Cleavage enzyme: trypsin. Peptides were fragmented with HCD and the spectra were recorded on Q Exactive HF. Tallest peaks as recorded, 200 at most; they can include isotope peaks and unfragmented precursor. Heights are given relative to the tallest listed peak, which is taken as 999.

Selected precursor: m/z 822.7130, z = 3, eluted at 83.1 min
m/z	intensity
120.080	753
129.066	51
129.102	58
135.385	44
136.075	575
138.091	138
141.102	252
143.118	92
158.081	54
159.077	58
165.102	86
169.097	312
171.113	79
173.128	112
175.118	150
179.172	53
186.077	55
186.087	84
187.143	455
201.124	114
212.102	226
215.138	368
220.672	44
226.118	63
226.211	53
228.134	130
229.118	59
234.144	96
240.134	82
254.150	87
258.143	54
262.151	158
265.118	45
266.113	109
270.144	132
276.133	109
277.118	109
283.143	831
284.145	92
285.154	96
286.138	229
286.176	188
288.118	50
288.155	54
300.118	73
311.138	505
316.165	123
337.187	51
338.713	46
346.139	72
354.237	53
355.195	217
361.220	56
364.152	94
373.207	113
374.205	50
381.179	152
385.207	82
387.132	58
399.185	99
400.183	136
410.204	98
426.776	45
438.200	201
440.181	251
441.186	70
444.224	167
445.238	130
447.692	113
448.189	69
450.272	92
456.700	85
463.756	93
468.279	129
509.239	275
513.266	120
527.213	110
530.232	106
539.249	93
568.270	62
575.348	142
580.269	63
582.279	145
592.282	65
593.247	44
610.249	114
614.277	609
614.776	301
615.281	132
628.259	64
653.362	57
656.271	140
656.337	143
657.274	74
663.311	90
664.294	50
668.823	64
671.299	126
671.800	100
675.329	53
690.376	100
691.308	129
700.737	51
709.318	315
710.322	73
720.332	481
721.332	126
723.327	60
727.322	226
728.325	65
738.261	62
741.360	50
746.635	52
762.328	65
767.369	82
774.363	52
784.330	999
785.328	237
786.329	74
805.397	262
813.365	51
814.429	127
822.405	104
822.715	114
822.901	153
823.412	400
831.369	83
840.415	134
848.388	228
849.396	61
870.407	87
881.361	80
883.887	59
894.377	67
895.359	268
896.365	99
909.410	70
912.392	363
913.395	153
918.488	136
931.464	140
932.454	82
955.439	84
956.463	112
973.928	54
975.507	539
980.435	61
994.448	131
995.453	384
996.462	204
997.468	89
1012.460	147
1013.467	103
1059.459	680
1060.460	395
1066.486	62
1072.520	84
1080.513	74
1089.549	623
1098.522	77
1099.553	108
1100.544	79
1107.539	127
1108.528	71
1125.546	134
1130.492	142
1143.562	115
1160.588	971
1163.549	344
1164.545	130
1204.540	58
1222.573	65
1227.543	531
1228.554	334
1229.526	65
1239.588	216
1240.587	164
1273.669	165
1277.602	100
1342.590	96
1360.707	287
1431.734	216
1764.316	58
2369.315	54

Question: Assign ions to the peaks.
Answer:
immonium F: 120.08
internal GA: 129.07
y1-H2O: 129.10
immonium Y: 136.08
internal PA-CO: 141.10
internal GI-CO: 143.12
internal PA: 169.10
internal GI: 171.11
internal TV-CO: 173.13
internal QG: 186.09
internal TV: 201.12
internal NP: 212.10
internal IN: 228.13
internal ID: 229.12
y2: 234.14
internal STV-H2O: 270.14
internal FQ: 276.13
internal FE: 277.12
a2: 283.14
a2 13C: 284.15
internal GIN: 285.15
internal IDG: 286.14
internal STV: 288.16
b2: 311.14
internal PAF: 316.17
y3-NH3: 364.15
y4-CH4SO: 374.21
y3: 381.18
internal VIDG: 385.21
internal DGIN: 400.18
y4: 438.20
b3: 440.18
b3 13C: 441.19
internal PAFQ: 444.22
y5-CH4SO: 445.24
y9-H2O^2: 447.69
y9^2: 456.70
y5: 509.24
b4: 527.21
y10^2: 530.23
y12-CH4SO^2: 582.28
b5-H2O: 610.25
y12^2: 614.28
y12^2 13C: 614.78
y12^2 13C2: 615.28
b5: 628.26
y6: 656.27
y6 13C: 657.27
y7-CH4SO: 663.31
y13^2: 671.30
y13^2 13C: 671.80
b6-H2O: 709.32
b6-H2O 13C: 710.32
y8-CH4SO: 720.33
y8-CH4SO 13C: 721.33
b6: 727.32
b6 13C: 728.33
y8: 784.33
y8 13C: 785.33
y8 13C2: 786.33
p^3: 822.72
b7: 840.42
y9-CH4SO: 848.39
y9-CH4SO 13C: 849.40
y17^2: 870.41
y9-H2O: 894.38
y9-NH3: 895.36
y9-NH3 13C: 896.37
y9: 912.39
y9 13C: 913.40
b8: 955.44
b9-H2O: 994.45
y10-CH4SO: 995.45
y10-CH4SO 13C: 996.46
y10-CH4SO 13C2: 997.47
b9: 1012.46
b9 13C: 1013.47
y10: 1059.46
y10 13C: 1060.46
b10-H2O: 1107.54
b10: 1125.55
y11: 1130.49
y12-CH4SO: 1163.55
y12-CH4SO 13C: 1164.55
y12: 1227.54
y12 13C: 1228.55
b11: 1239.59
b11 13C: 1240.59

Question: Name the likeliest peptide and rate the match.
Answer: YFESTVIDGINPAFQGAM[Oxidation]AGM[Oxidation]SK
How sure: almost certain
Competing matches: n/a

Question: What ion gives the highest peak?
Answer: The m/z 784.330 peak is y8, meaning the last 8 residues (GAMAGMSK), charge 1+.

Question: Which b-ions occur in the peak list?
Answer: b2, b3, b4, b5, b6, b7, b8, b9, b10 and b11.

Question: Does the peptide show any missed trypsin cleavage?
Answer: It has none.

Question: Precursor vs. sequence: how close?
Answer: Computed m/z 822.7154, giving -2.9 ppm error.